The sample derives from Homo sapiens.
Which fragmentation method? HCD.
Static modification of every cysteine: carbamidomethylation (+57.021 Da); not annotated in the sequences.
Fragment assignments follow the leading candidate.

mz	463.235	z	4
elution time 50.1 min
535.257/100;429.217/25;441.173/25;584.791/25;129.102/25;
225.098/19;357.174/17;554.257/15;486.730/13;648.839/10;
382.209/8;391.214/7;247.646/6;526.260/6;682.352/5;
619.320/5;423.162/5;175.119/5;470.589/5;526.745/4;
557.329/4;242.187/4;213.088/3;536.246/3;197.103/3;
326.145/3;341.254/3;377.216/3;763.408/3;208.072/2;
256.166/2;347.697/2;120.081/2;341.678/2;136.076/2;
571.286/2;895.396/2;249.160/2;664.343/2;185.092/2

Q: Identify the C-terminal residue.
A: R, arginine.

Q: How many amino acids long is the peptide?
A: The peptide is 15 residues long.

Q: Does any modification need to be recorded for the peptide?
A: Modifications to report: none.

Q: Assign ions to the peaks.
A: 175.119 -> y1 +R | 247.646 -> y3++ +YR | 429.217 -> y6++ +FSE | 486.730 -> y7++ +D | 535.257 -> y8++ +P | 357.174 -> y8+++ | 584.791 -> y9++ +V | 648.839 -> y10++ +K | 470.589 -> y11+++ +I | 225.098 -> b2 +SH | 326.145 -> b3 +T | 441.173 -> b4 +D | 554.257 -> b5 +I | 682.352 -> b6 +K | 341.678 -> b6++ | 391.214 -> b7++ +V | 526.745 -> y8-NH3++ | 423.162 -> b4-H2O | 536.246 -> b5-H2O | 664.343 -> b6-H2O | 763.408 -> b7-H2O | 382.209 -> b7-H2O++ | 197.103 -> a2 | 526.260 -> a5 | 185.092 -> PD-CO internal | 213.088 -> PD internal | 242.187 -> IK internal | 341.254 -> IKV internal | 120.081 -> Imm-F | 136.076 -> Imm-Y

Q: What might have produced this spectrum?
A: SHTDIKVPDFSEYRR
Confidence: 99%
Alternatives: n/a

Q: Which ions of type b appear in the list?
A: b2, b3, b4, b5, b6 and b7.

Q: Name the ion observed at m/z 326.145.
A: That's b3 at m/z 326.145, in other words the first 3 residues (SHT), charge 1+.

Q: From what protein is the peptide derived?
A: Putative cytochrome b-c1 complex subunit Rieske-like protein 1 (UQCRFS1P1, P0C7P4), residues 88 to 102; the same sequence is also encoded elsewhere (other genes: 1).

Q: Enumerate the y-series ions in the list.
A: y1, y3, y6, y7, y8, y9, y10 and y11.